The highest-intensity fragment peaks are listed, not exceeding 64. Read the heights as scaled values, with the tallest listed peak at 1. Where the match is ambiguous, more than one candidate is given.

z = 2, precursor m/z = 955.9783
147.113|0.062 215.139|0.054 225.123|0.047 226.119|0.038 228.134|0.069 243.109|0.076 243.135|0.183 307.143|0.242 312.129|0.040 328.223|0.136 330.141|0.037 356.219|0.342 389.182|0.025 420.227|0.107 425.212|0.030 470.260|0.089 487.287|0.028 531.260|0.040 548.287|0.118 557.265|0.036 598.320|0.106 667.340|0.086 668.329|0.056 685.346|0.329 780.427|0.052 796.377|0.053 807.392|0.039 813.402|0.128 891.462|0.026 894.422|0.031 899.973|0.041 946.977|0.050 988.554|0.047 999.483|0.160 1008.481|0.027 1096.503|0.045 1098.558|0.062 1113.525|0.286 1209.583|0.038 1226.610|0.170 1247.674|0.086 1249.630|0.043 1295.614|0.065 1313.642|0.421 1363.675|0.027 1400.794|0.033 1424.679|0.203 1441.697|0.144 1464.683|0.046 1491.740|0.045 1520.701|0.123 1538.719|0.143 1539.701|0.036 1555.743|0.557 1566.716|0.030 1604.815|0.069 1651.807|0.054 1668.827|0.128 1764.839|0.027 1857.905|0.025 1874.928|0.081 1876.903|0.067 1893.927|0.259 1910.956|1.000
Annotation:
| m/z | ion |
|---|---|
| 147.113 | y1 |
| 307.143 | y2 |
| 420.227 | y3 |
| 548.287 | y4 |
| 813.402 | y6 |
| 999.483 | y7 |
| 1113.525 | y8 |
| 557.265 | y8 2+ |
| 1313.642 | y10 |
| 1441.697 | y11 |
| 1555.743 | y12 |
| 1668.827 | y13 |
| 891.462 | y14 2+ |
| 243.135 | b2 |
| 356.219 | b3 |
| 470.260 | b4 |
| 598.320 | b5 |
| 685.346 | b6 |
| 1098.558 | b9 |
| 1226.610 | b10 |
| 1363.675 | b11 |
| 1491.740 | b12 |
| 1604.815 | b13 |
| 1764.839 | b14 |
| 531.260 | y4-NH3 |
| 796.377 | y6-NH3 |
| 1096.503 | y8-NH3 |
| 1424.679 | y11-NH3 |
| 1538.719 | y12-NH3 |
| 1651.807 | y13-NH3 |
| 225.123 | b2-H2O |
| 667.340 | b6-H2O |
| 668.329 | b6-NH3 |
| 780.427 | b7-H2O |
| 1209.583 | b10-NH3 |
| 215.139 | a2 |
| 328.223 | a3 |
| 946.977 | prec-H2O 2+ |
| 1910.956 | prec |
| 228.134 | int IN |
| 243.109 | int NQ |
| 312.129 | int NQS-H2O |
| 330.141 | int NQS |
Rank 1: [+27.9949]-TLINQSLNWQHQLC[+57.0215]K
Probability: 70%
Other contenders: T[+27.9949]LINQSLNWQHQLC[+57.0215]K 20%
Measured neutral mass: 1909.942 Da

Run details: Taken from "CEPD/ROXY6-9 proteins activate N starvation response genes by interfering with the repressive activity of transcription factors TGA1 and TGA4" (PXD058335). This sample is of Arabidopsis thaliana origin. Protein digestion was performed with trypsin. MS used: Q Exactive HF. Fragment m/z values are singly charged equivalents where a charge could be assigned, and as recorded otherwise.